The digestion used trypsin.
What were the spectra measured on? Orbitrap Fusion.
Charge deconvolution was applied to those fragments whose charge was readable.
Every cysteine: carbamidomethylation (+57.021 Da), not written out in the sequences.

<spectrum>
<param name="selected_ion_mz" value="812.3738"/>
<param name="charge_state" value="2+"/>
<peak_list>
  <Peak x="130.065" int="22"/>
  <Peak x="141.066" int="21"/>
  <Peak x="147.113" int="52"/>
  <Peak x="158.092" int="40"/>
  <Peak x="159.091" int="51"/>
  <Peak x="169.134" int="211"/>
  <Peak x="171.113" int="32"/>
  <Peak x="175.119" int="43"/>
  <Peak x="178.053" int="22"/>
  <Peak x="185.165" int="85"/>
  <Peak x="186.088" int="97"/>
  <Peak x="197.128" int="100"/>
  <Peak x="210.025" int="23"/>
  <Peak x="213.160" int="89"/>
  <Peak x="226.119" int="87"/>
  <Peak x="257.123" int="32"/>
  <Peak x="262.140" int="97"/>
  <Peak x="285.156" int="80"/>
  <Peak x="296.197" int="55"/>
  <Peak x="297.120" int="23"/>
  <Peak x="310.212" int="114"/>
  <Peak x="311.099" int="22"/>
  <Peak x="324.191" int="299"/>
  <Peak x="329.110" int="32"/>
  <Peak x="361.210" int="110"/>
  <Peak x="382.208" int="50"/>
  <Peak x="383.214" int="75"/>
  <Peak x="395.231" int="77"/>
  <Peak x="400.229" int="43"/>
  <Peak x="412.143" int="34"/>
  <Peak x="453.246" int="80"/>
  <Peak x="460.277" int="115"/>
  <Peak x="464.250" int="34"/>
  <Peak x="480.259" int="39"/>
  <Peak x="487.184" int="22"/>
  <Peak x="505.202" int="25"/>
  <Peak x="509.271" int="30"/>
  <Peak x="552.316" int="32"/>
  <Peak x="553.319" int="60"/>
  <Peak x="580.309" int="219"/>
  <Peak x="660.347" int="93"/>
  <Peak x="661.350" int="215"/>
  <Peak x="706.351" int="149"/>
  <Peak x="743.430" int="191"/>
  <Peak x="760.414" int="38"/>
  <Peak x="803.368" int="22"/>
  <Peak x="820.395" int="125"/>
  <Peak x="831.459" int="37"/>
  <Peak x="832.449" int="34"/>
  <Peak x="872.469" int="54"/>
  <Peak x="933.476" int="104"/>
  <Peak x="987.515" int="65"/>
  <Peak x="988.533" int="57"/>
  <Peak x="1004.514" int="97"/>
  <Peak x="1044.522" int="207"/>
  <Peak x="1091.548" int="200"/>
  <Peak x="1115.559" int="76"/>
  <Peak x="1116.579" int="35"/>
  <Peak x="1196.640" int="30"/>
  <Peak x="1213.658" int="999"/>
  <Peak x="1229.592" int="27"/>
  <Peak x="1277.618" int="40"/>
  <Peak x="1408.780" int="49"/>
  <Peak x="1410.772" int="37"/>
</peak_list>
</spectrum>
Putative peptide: N[+0.9840]GSSWSAINPEYAAR
Estimated probability: 0.95
Formula: C70H102N20O25 | Theoretical neutral mass: 1622.7325 Da | Precursor error: +0.3 ppm | Cleavages seen: 8 of 14 | Precursor neutral mass: 1622.733 Da
Annotation: 175.12 y1 +R; 480.26 y4 +YAA; 706.35 y6 +PE; 820.40 y7 +N; 933.48 y8 +I; 1004.51 y9 +A; 1091.55 y10 +S; 1277.62 y11 +W; 158.09 y1-NH3; 329.11 b4-H2O; 803.37 p-H2O++; 159.09 imm W